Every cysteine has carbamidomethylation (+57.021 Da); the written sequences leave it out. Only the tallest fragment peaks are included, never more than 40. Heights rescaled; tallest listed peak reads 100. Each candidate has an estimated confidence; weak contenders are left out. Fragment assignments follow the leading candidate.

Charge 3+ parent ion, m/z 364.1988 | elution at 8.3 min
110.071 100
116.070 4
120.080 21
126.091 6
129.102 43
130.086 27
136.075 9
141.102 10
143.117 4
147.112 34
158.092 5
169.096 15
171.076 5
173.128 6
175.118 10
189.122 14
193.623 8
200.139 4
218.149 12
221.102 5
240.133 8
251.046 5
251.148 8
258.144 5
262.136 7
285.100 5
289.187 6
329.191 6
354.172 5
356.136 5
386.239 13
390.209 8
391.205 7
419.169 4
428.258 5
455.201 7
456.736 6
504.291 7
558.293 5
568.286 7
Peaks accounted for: 110.071 -> imm(H), 129.102 -> y1-H2O, 147.112 -> y1, 130.086 -> y1-NH3, 169.096 -> int PA, 386.239 -> y4, 218.149 -> y2, 141.102 -> int PA-CO, 240.133 -> int PAA, 193.623 -> y4^2, 251.148 -> int LH, 504.291 -> b5-CH4SO, 391.205 -> b4-CH4SO, 568.286 -> b5, 455.201 -> b4, 289.187 -> y3, 356.136 -> b3, 221.102 -> b2-CH4SO, 285.100 -> b2, 200.139 -> y2-H2O
Candidate: HM(ox)AVLHPAAK (99%)
Chemical formula: C48H79N15O12S | Mass error: -0.7 ppm | Share of listed intensity explained: 70% | Cleavages seen: 8 of 9 | Neutral mass: 1089.575 Da | Order not shown by the fragments: H1-M2

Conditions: The biological material was derived from Saccharomycopsis capsularis. The sample: strain: CBS 5064; material: cells; treatment: sporulation conditions; medium: YM agar; time: 24 days at 25 °C. Protease used: trypsin. Which instrument and fragmentation? Q Exactive and HCD.